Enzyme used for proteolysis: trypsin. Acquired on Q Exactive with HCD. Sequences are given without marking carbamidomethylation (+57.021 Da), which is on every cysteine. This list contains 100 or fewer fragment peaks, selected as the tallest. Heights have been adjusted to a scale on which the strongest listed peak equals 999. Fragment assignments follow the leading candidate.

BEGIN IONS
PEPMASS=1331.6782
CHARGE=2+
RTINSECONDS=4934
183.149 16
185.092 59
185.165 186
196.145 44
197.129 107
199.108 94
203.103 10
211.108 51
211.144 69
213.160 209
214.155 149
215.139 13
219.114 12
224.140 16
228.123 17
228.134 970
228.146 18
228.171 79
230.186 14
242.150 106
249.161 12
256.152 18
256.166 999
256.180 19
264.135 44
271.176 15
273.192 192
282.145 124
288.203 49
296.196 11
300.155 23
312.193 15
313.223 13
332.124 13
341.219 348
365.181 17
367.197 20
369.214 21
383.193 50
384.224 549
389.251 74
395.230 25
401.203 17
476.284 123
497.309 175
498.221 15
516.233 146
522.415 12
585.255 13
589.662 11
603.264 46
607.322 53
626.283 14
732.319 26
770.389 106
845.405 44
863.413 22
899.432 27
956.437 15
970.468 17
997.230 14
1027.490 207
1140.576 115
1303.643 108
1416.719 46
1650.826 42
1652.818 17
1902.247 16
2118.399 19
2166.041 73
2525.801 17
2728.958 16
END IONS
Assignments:
288.203 → y(2) +IR
389.251 → y(3) +T
476.284 → y(4) +S
607.322 → y(5) +M
770.389 → y(6) +Y
899.432 → y(7) +E
970.468 → y(8) +A
1027.490 → y(9) +G
1140.576 → y(10) +L
1303.643 → y(11) +Y
1416.719 → y(12) +L
1650.826 → y(14) +SF
2166.041 → y(19)
256.166 → b(2) +(carb)-LV
384.224 → b(3) +Q
497.309 → b(4) +L
271.176 → y(2)-NH3
367.197 → b(3)-NH3
228.171 → a(2)
183.149 → int LP-CO
185.092 → int TT-H2O
197.129 → int TI-H2O
199.108 → int PT
203.103 → int TT
211.144 → int LP
214.155 → int QL-CO
215.139 → int TI
228.134 → int VQ
242.150 → int QL
282.145 → int PTT-H2O
300.155 → int PTT
312.193 → int LPT
341.219 → int VQL
401.203 → int PTTT
516.233 → int PTTTD
603.264 → int PTTTDS
Candidate: (carb)-LVQLPTTTDSFLYLGAEYMSTIR
Match probability: 0.90
Modifications: carbamylation on the N-terminus
Formula: C120H188N28O38S
Share of listed intensity explained: 80%
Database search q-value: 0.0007
Observed mass: 2661.342 Da